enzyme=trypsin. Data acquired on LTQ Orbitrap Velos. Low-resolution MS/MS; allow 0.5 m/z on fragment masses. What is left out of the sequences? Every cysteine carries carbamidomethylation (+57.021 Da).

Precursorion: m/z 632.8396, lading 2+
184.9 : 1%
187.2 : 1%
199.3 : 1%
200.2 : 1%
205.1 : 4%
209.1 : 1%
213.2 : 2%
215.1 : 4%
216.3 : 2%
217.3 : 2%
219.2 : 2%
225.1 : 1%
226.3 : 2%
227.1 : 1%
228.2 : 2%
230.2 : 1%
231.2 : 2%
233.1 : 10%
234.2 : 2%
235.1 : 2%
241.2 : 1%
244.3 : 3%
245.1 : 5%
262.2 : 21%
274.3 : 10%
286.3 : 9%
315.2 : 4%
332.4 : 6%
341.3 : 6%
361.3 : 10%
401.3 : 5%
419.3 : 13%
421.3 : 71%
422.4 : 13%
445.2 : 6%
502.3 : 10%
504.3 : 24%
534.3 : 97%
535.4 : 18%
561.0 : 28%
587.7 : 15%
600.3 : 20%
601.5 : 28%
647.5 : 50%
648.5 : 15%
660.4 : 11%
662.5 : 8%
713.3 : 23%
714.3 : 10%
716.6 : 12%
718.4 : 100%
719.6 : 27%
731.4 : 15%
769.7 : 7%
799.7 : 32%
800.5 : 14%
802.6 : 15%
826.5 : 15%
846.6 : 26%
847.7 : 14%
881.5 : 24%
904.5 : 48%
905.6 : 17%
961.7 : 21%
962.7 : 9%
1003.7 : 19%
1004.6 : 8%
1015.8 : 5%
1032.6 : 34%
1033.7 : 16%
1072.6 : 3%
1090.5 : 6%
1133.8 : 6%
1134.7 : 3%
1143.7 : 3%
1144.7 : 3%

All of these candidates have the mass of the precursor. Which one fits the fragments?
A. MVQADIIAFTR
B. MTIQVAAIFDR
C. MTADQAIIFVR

Result: C, MTADQAIIFVR.

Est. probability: 99%
Annotated peaks: 274.3 = y2, 421.3 = y3, 534.3 = y4, 647.5 = y5, 718.4 = y6, 846.6 = y7, 961.7 = y8, 1032.6 = y9, 1133.8 = y10, 233.1 = b2, 419.3 = b4, 731.4 = b7, 1090.5 = b10, 215.1 = b2-H2O, 401.3 = b4-H2O, 600.3 = b6-H2O, 826.5 = b8-H2O, 1072.6 = b10-H2O, 205.1 = a2, 422.4 = y3 isotope, 535.4 = y4 isotope, 648.5 = y5 isotope, 847.7 = y7 isotope, 962.7 = y8 isotope, 1033.7 = y9 isotope, 1134.7 = y10 isotope